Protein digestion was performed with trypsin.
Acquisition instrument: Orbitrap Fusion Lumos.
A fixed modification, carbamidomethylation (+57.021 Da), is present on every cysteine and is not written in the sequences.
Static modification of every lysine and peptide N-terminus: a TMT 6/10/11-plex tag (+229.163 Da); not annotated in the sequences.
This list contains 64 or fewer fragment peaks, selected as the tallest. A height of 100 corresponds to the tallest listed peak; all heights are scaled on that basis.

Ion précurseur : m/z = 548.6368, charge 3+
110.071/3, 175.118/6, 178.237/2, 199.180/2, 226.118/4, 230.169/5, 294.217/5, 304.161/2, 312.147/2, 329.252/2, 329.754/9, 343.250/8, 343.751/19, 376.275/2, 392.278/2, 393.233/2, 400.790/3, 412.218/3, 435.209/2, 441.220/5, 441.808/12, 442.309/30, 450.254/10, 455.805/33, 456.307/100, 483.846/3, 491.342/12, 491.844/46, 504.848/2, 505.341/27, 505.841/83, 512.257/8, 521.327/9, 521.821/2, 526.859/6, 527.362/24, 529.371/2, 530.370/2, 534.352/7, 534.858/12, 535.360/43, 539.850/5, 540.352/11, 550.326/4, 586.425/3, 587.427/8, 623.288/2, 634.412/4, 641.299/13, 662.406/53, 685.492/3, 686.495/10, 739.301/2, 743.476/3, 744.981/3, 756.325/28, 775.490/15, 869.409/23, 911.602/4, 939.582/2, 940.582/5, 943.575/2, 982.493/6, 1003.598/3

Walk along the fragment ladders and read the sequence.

In neutral form, the 3+ precursor at m/z 548.6368 has a mass of 1642.889 Da.

From the C-terminus, the y series, with water plus one proton (19.018) as its origin:
y1 175.118: +156.100 = R
y2 304.161: +129.043 = E
y3 441.220: +137.059 = H
y4 512.257: +71.037 = A
y5 641.299: +129.042 = E
y6 756.325: +115.026 = D
y7 869.409: +113.084 = L/I
y8 982.493: +113.084 = L/I
From: last y ion; to: whole peptide (MH+); difference: 661.40 = a gap of unknown composition

b series, read from the N-terminus, beginning at a proton (1.007):
b1 393.233: +392.226 = Y with the terminal +229.16
b2 450.254: +57.021 = G
b4 662.406: +212.152 = a gap that could be L/I + V
b5 775.490: +113.084 = L/I
b7 1003.598: +228.108 = a gap that could be D + L/I, or E + V, or M + P

That gives YG<gap 212.152>LLDEAHER; these steps do not settle the rest. L stands for leucine or isoleucine, which have the same mass.

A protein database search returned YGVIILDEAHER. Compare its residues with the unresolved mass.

212.152 Da is VI, whose residues add up to 212.152.
Total: 1642.888 Da calculated, 1642.889 Da from the precursor.

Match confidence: firm
Peak assignments:
110.071 immonium H
175.118 y1
230.169 tag ion
304.161 y2
312.147 y5-H2O(2+)
393.233 b1
435.209 y7(2+)
441.220 y3
450.254 b2
512.257 y4
521.327 a3
623.288 y5-H2O
634.412 a4
641.299 y5
662.406 b4
739.301 y6-NH3
756.325 y6
775.490 b5
869.409 y7
982.493 y8
1003.598 b7